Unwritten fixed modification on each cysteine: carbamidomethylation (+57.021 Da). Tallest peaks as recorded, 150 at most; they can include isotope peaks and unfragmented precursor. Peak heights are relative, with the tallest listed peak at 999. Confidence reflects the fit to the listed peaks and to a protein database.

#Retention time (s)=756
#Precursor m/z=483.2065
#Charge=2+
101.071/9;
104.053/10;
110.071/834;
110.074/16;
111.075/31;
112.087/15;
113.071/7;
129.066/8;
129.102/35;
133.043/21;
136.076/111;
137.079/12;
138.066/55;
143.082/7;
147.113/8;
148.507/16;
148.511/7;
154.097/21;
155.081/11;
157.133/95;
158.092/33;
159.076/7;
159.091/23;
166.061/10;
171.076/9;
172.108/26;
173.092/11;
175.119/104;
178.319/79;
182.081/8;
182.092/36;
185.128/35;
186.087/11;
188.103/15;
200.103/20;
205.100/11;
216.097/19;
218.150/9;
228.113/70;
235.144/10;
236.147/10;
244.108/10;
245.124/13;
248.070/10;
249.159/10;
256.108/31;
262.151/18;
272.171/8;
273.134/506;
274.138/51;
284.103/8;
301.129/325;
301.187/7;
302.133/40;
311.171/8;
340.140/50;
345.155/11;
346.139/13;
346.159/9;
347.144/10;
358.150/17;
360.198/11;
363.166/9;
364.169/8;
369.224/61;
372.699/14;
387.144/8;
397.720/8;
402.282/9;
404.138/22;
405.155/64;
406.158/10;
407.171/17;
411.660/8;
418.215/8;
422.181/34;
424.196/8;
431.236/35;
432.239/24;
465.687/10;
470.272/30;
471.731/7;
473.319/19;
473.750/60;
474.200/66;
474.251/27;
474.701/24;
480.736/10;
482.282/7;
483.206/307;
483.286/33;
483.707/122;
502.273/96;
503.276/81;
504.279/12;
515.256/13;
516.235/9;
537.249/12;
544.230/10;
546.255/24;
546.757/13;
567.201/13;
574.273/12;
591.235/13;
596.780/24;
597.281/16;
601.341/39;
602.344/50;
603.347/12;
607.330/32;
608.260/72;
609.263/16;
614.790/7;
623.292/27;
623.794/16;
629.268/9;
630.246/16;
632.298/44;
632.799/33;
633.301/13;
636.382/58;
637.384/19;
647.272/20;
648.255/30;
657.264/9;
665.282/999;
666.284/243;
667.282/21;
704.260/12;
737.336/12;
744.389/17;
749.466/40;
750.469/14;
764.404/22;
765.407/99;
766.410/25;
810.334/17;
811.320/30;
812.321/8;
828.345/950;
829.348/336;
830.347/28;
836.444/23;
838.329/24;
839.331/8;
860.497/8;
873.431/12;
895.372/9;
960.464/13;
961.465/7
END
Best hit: HYGWCSR, high, 99%
Chemical formula: C42H56N14O11S; Precursor mass error: +1.1 ppm; Share of listed intensity explained: 72%; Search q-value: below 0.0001; Observed mass: 964.398 Da
Ion assignments: y1 = 175.12; y2 = 262.15; y3 = 422.18; y4 = 608.26; y5 = 665.28; y6 = 828.35; b2 = 301.13; b3 = 358.15; b4 = 544.23; b5 = 704.26; y1-NH3 = 158.09; y2-NH3 = 245.12; y3-NH3 = 405.16; y4-NH3 = 591.24; y5-H2O = 647.27; y5-NH3 = 648.26; y6-H2O = 810.33; y6-NH3 = 811.32; b3-H2O = 340.14; b6-H2O^2+ = 387.14; a2 = 273.13; a4 = 516.24; p-H2O^2+ = 474.20; p^2+ = 483.21; int(GW) = 244.11; int(CS) = 248.07; int(GWC) = 404.14; int(YGW) = 407.17; int(YGWC) = 567.20; Imm-H = 110.07; Imm-R-NH3 = 112.09; Imm-C(cam) = 133.04; Imm-Y = 136.08; Imm-W = 159.09; Imm-H iso1 = 111.08; Imm-Y iso1 = 137.08; a2 iso1 = 274.14; b2 iso1 = 302.13; y3-NH3 iso1 = 406.16; p-H2O^2+ iso1 = 474.70; p^2+ iso1 = 483.71; y4 iso1 = 609.26; y5 iso1 = 666.28; y5 iso2 = 667.28; y6-NH3 iso1 = 812.32; y6 iso1 = 829.35; y6 iso2 = 830.35
Likely co-fragmented peptide: QAYVAAANR, charge 2, m/z 482.25; its peaks: b2 = 200.10; y3 = 360.20; b3 = 363.17; y4 = 431.24; y5 = 502.27; y6 = 601.34; y7 = 764.40

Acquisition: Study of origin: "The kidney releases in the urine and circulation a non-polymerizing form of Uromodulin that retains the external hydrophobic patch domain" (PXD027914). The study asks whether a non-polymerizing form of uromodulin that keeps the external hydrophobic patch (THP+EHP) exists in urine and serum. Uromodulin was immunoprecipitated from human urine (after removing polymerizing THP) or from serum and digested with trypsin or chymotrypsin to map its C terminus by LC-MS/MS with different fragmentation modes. Conditions of this sample: organism: Homo sapiens; method: Orbitrap Fusion Lumos, trypsin digest, EThcD. Proteins were proteolysed with trypsin. MS2 fragmentation method: HCD.